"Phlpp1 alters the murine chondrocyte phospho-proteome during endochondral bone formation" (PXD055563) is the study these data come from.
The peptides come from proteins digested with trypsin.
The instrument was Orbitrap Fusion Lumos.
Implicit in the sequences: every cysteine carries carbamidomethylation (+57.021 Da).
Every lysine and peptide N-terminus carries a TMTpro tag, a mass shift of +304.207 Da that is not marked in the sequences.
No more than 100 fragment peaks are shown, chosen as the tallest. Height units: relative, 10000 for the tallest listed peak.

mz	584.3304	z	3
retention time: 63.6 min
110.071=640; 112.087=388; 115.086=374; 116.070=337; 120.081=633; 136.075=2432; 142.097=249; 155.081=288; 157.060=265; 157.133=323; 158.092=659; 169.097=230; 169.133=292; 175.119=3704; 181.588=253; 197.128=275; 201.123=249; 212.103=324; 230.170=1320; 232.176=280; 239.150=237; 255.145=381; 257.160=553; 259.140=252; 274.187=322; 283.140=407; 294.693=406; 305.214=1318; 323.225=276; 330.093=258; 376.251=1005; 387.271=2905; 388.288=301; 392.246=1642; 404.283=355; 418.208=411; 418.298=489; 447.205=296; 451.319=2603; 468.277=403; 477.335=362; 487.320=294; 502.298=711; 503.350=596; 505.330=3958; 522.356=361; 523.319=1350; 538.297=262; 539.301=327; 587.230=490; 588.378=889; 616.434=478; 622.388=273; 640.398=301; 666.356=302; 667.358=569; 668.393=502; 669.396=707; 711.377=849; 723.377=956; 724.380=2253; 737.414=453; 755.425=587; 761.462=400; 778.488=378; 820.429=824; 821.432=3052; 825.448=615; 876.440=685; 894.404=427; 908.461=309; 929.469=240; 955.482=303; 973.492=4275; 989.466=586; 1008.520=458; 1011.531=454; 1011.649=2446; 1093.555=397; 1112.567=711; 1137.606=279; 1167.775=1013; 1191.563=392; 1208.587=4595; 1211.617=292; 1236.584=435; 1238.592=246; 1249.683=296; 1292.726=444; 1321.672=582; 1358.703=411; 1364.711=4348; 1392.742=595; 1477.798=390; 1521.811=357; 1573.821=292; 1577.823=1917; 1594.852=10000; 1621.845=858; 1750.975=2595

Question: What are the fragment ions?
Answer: [(175.119, "y1 +R"), (274.187, "y2 +V"), (387.271, "y3 +I"), (502.298, "y4 +D"), (876.440, "y8"), (973.492, "y9 +P"), (376.251, "b1 +A"), (523.319, "b2 +F"), (622.388, "b3 +V"), (778.488, "b4 +R"), (1249.683, "b9"), (1364.711, "b10 +D"), (1477.798, "b11 +I"), (158.092, "y1-NH3"), (257.160, "y2-NH3"), (955.482, "y9-H2O"), (1112.567, "y10-NH3"), (1358.703, "y12-NH3"), (761.462, "b4-NH3"), (1750.975, "p"), (587.230, "int. PSGTED"), (112.087, "imm(R-NH3)"), (120.081, "imm(F)"), (305.214, "intact tag")]

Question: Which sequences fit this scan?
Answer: AFVRPSGTEDIVR (prob. 99%)
Looks chimeric with: SLYSSSPGGAYVTR (3+, m/z 583.64): b2 505.330, y4 538.297, y6 666.356, b3 668.393, y7 723.377, b4 755.425, y8 820.429, b10 1211.617